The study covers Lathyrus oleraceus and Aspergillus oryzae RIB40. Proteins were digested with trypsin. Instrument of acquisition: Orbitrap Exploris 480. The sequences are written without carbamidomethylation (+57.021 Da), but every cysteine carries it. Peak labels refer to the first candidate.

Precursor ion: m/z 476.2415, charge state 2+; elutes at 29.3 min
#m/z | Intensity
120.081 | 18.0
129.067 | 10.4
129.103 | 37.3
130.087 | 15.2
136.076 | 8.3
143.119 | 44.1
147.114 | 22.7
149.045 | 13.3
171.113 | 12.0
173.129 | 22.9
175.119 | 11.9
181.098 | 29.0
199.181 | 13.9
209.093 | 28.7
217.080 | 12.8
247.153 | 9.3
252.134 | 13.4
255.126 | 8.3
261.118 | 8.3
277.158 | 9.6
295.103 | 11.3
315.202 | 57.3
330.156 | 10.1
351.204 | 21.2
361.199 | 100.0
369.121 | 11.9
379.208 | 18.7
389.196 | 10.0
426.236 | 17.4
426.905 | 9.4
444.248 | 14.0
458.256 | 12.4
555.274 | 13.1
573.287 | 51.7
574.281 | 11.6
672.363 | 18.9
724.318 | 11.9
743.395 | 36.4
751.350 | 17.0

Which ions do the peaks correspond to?
147.114 is y1 +K | 315.202 is y3 +PA | 444.248 is y4 +E | 573.287 is y5 +E | 672.363 is y6 +V | 743.395 is y7 +A | 209.093 is b2 +[Gln->pyro-Glu]-QP | 129.103 is y1-H2O | 130.087 is y1-NH3 | 426.236 is y4-H2O | 555.274 is y5-H2O | 181.098 is a2 | 252.134 is a3

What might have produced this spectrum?
1. [Gln->pyro-Glu]-QPAVEEPAK, probability 0.99

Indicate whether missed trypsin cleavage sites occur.
There are none.

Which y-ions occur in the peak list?
y1, y3, y4, y5, y6 and y7.

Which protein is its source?
Phosphatidylinositol transfer protein sfh5 (sfh5, Q2UA18, Aspergillus oryzae), residues 430 to 438.